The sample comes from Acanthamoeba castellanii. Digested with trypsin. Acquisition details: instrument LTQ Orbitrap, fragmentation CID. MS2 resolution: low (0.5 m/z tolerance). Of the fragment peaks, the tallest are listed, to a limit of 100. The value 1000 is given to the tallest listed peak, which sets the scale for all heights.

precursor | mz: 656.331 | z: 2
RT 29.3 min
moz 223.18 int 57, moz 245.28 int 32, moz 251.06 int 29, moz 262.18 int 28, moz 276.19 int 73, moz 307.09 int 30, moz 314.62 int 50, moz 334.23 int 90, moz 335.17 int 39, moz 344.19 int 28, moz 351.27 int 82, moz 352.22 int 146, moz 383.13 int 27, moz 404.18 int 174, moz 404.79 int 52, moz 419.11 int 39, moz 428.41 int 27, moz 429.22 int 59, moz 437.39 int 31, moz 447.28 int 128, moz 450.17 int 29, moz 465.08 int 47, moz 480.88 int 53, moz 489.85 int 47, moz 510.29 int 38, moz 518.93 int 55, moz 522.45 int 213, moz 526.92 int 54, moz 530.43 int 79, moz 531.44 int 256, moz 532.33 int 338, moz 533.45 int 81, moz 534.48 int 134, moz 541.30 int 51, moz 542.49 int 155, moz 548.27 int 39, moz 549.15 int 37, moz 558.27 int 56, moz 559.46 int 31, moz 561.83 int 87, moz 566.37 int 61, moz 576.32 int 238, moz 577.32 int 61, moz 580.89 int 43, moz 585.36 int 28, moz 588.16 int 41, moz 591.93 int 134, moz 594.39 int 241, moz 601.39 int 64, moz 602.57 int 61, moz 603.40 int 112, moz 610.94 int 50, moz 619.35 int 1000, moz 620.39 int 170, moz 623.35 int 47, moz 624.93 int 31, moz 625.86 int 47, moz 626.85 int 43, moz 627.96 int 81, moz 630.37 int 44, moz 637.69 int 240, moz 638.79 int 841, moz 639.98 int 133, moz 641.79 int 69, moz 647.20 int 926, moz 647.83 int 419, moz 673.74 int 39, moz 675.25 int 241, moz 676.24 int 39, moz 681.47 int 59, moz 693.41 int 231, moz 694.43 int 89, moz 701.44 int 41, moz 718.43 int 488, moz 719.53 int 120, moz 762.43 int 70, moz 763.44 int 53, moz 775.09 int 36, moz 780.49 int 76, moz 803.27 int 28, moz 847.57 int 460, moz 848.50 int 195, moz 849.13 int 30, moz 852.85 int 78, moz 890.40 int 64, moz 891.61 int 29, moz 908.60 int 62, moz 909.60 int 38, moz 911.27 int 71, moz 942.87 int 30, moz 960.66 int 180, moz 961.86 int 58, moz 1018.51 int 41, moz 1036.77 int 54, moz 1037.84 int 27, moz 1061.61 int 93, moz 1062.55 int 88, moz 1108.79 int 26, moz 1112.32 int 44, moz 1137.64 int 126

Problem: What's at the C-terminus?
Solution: R, that is, arginine.

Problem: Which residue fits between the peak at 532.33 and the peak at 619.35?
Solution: The gap equals 87.02 and corresponds to serine (S), which has a residue mass of 87.03.

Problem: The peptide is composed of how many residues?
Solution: Residues: 11.

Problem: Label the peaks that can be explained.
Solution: [(276.19, "y2 +TR"), (404.18, "y3 +Q"), (532.33, "y4 +Q"), (619.35, "y5 +S"), (718.43, "y6 +V"), (847.57, "y7 +E"), (960.66, "y8 +I"), (1061.61, "y9 +T"), (531.44, "y9²⁺"), (352.22, "b3 +SYT"), (594.39, "b5 +IE"), (693.41, "b6 +V"), (780.49, "b7 +S"), (908.60, "b8 +Q"), (1137.64, "b10 +QT"), (601.39, "y5-H2O"), (701.44, "y6-NH3"), (522.45, "y9-H2O²⁺"), (334.23, "b3-H2O"), (447.28, "b4-H2O"), (576.32, "b5-H2O"), (762.43, "b7-H2O"), (890.40, "b8-H2O"), (1018.51, "b9-H2O"), (223.18, "a2"), (437.39, "a4"), (566.37, "a5"), (647.20, "precursor-H2O²⁺"), (533.45, "y4 13C"), (577.32, "b5-H2O 13C"), (620.39, "y5 13C"), (694.43, "b6 13C"), (719.53, "y6 13C"), (848.50, "y7 13C"), (909.60, "b8 13C"), (961.86, "y8 13C")]

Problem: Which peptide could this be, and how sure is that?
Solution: SYTIEVSQQTR
Confidence: 99%

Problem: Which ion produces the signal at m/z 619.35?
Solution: The identity of the m/z 619.35 peak is y5: the last 5 residues (SQQTR), charge 1+.

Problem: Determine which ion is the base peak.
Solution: The identity of the m/z 619.35 peak is y5: the last 5 residues (SQQTR), charge 1+.

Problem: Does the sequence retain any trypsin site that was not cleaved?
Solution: Zero.

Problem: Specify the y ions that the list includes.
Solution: y2, y3, y4, y5, y6, y7, y8 and y9.